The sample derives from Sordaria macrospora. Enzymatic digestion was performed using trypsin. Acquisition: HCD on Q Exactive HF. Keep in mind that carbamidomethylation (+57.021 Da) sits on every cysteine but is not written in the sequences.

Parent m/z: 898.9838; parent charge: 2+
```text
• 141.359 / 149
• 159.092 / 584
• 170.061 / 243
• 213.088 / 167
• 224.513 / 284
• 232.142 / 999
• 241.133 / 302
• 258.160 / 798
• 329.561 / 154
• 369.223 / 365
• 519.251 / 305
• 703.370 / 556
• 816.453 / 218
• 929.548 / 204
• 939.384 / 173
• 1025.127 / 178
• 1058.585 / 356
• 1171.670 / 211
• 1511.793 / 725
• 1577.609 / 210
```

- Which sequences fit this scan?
  WVGGPEIELIAIATN(deam)GR [0.99]

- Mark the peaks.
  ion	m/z
W immonium	159.092
y2	232.142
a2	258.160
y5	519.251
y7	703.370
y8	816.453
y9	929.548
y10	1058.585
y11	1171.670
y15	1511.793

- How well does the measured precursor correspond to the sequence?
  +3.4 ppm, based on a calculated m/z of 898.9807.

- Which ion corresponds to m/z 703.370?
  The peak at m/z 703.370 belongs to y7, i.e. the last 7 residues (AIATNGR), charge 1+.

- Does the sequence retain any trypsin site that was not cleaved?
  Missed cleavages: none.